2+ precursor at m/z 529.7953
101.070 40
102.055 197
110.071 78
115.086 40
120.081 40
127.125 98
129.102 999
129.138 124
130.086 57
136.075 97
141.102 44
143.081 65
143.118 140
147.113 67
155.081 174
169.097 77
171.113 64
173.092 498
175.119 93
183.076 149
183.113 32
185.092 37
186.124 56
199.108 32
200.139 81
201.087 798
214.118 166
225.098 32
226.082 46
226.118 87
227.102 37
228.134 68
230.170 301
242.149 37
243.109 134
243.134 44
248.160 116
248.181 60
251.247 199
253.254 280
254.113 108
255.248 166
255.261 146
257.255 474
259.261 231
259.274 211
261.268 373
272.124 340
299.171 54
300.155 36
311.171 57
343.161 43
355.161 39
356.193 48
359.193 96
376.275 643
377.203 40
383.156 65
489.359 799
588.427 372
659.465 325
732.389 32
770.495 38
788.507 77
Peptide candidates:
#1 [+57.0215]-VGLQNIETK (0.70)
#2 another sequence or form (0.30)
Observed mass: 1057.576 Da
Explained peaks:
101.070 40 imm(Q)
102.055 197 imm(E)
110.071 78 unassigned
115.086 40 unassigned
120.081 40 unassigned
127.125 98 unassigned
129.102 999 a1
129.138 124 unassigned
130.086 57 y1-NH3
136.075 97 unassigned
141.102 44 unassigned
143.081 65 unassigned
143.118 140 unassigned
147.113 67 y1
155.081 174 unassigned
169.097 77 unassigned
171.113 64 unassigned
173.092 498 unassigned
175.119 93 unassigned
183.076 149 unassigned
183.113 32 unassigned
185.092 37 unassigned
186.124 56 a2
199.108 32 unassigned
200.139 81 unassigned
201.087 798 unassigned
214.118 166 b2
225.098 32 unassigned
226.082 46 unassigned
226.118 87 unassigned
227.102 37 unassigned
228.134 68 unassigned
230.170 301 unassigned
242.149 37 unassigned
243.109 134 unassigned
243.134 44 unassigned
248.160 116 y2
248.181 60 unassigned
251.247 199 unassigned
253.254 280 unassigned
254.113 108 unassigned
255.248 166 unassigned
255.261 146 unassigned
257.255 474 unassigned
259.261 231 unassigned
259.274 211 unassigned
261.268 373 unassigned
272.124 340 unassigned
299.171 54 unassigned
300.155 36 unassigned
311.171 57 unassigned
343.161 43 unassigned
355.161 39 unassigned
356.193 48 unassigned
359.193 96 y3-H2O
376.275 643 unassigned
377.203 40 y3
383.156 65 unassigned
489.359 799 unassigned
588.427 372 unassigned
659.465 325 unassigned
732.389 32 y6
770.495 38 unassigned
788.507 77 unassigned

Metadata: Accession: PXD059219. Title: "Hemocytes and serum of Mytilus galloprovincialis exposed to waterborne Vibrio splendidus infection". Organism of origin: Mytilus galloprovincialis. Conditions of this sample: run type: fraction series; material: hemocytes; tmt mix: 5 control and 5 Vibrio splendidus infected pools; fraction: high pH fraction 1. Peptides were produced with trypsin as the protease. Instrument | LTQ Orbitrap Elite.